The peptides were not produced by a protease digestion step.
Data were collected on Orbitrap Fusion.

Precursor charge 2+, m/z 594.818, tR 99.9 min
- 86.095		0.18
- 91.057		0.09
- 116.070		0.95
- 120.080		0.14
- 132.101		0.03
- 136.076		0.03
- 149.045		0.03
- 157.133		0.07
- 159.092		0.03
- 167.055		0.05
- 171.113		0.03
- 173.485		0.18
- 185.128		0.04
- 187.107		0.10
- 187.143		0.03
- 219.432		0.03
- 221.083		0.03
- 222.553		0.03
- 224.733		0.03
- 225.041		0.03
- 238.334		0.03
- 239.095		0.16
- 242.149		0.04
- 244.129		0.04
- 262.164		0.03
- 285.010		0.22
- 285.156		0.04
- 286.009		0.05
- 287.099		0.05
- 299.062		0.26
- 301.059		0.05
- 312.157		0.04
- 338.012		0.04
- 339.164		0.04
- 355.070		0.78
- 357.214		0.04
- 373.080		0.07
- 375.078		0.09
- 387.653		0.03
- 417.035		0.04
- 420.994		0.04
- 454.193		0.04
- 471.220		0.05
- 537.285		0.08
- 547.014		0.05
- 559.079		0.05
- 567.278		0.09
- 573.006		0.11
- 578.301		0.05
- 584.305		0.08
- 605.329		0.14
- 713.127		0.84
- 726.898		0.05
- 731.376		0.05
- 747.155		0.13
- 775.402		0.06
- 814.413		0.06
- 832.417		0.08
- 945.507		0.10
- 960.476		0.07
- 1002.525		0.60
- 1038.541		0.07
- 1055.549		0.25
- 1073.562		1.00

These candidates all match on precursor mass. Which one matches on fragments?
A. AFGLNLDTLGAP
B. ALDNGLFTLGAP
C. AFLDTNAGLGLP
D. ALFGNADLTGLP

Result: B, ALDNGLFTLGAP. b and y ions matched: 9 for A, 13 for B, 3 for C and 4 for D.

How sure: 0.99
Peak annotations: 86.095 (imm(L/I)) | 116.070 (y1) | 120.080 (imm(F)) | 157.133 (a2) | 171.113 (int(GL)) | 185.128 (b2) | 187.107 (y2) | 242.149 (int(LGA)) | 244.129 (y3) | 285.156 (int(NGL)) | 287.099 (int(DNG)) | 357.214 (y4) | 454.193 (b5-NH3) | 471.220 (b5) | 567.278 (b6-NH3) | 584.305 (b6) | 605.329 (y6) | 731.376 (b7) | 814.413 (b8-H2O) | 832.417 (b8) | 945.507 (b9) | 1002.525 (b10) | 1055.549 (b11-H2O) | 1073.562 (b11)